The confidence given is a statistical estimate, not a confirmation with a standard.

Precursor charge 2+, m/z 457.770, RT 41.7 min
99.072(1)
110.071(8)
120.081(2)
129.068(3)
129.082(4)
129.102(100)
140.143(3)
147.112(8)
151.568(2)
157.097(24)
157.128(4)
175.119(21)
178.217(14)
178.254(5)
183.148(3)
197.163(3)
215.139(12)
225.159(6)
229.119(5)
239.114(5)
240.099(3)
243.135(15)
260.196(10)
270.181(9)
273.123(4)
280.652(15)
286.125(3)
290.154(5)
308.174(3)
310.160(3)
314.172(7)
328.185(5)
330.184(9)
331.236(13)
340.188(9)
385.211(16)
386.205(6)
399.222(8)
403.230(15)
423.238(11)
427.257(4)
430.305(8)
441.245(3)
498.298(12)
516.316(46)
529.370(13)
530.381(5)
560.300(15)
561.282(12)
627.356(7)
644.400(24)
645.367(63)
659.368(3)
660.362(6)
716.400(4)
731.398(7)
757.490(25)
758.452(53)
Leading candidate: GVIELLDR 95%
PTMs: none | Molecular formula: C40H71N11O13 | Cleavages seen: 5 of 7 | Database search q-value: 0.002 | Neutral mass: 913.525 Da
Explained peaks: 175.119 = y1 +R, 403.230 = y3 +LD, 516.316 = y4 +L, 645.367 = y5 +E, 758.452 = y6 +I, 157.097 = b2 +GV, 270.181 = b3 +I, 399.222 = b4 +E, 273.123 = y2-NH3, 386.205 = y3-NH3, 498.298 = y4-H2O, 627.356 = y5-H2O, 314.172 = y5-H2O(2+), 129.102 = a2, 215.139 = int IE-CO, 229.119 = int LD, 243.135 = int IE

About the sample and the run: Source organism: Pyropia haitanensis. Conditions of this sample: material: thalli; treatment: desiccation to 5% relative water content. Digestion protease: trypsin. Instrument: Orbitrap Fusion Lumos (fragmentation by HCD).